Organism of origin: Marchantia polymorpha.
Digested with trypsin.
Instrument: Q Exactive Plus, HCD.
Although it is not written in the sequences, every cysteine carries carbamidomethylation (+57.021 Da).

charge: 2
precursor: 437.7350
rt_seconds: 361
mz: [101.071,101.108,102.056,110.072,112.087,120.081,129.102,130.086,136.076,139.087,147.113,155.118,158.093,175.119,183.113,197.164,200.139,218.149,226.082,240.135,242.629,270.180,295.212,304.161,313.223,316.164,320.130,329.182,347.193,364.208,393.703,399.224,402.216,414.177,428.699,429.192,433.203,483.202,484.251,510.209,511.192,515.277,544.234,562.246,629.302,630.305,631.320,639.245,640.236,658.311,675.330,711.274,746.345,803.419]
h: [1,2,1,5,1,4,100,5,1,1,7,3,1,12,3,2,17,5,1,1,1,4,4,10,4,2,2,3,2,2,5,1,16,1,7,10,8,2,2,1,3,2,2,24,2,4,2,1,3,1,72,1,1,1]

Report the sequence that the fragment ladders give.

With m/z 437.7350 and charge 2+, the precursor has a neutral mass of 873.455 Da.

From the C-terminus, the y series, with water plus one proton (19.018) as its origin:
y1 175.119: +156.101 = R
y2 304.161: +129.042 = E
y3 433.203: +129.042 = E
y4 562.246: +129.043 = E
y5 675.330: +113.084 = L/I
y6 803.419: +128.089 = K
Gap between the last y ion and the whole peptide (MH+): 71.04 = A

b series from the N-terminal end, starting value H+ (1.007):
b2 200.139: +199.132 = a gap that fits A + K (order open)
b3 313.223: +113.084 = L/I

The match is AKLEEER (calculated mass 873.456 Da). Caveat: nothing in these steps tells L from I.

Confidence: confident, 99%
Fragment assignments: y5 675.330, y4 562.246, b2 200.139, y6^2 402.216, y1 175.119, y2 304.161, y3 433.203, y6-NH3^2 393.703, b3 313.223, b3-H2O 295.212, b2-NH3 183.113, y4-H2O 544.234, immonium K 101.108, y6 803.419, immonium E 102.056, immonium R-NH3 112.087, y1-NH3 158.093